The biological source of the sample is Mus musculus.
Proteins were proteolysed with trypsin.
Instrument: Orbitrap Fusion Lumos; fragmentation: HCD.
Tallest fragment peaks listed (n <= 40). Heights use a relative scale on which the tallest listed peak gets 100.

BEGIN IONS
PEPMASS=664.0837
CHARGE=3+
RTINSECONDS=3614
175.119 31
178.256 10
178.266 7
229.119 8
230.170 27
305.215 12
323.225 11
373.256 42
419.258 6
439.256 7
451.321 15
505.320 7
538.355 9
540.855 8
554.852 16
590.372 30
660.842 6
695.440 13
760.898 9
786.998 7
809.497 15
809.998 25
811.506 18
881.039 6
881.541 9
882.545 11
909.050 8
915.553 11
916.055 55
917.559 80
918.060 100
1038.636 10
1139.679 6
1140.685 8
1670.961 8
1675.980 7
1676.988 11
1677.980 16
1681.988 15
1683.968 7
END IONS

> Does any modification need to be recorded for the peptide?
Yes. The peptide carries the following: a TMTpro tag on the N-terminus and a TMTpro tag on K2.

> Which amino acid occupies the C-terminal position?
R, that is, arginine.

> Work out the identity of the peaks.
175.119 -> y1, 373.256 -> y3, 811.506 -> y7, 882.545 -> y8, 1038.636 -> y10, 1139.679 -> y11, 419.258 -> b1, 505.320 -> b4(2+), 554.852 -> b5(2+), 590.372 -> b6(2+), 695.440 -> b8(2+), 809.497 -> b10(2+), 439.256 -> int PIID, 305.215 -> whole tag, 809.998 -> b10(2+) 13C, 1140.685 -> y11 13C

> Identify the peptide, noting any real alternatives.
1. (tmtpro)-NK(tmtpro)TGVAPIIDVVR [0.99]

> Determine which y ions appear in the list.
y1, y3, y7, y8, y10 and y11.

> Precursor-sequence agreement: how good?
Using the theoretical m/z of 664.0817, one obtains an error of +3.1 ppm.

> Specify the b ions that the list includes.
b1, b4, b5, b6, b8 and b10.

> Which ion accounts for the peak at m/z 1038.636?
m/z 1038.636 is labelled y10, which refers to the last 10 residues (GVAPIIDVVR), charge 1+.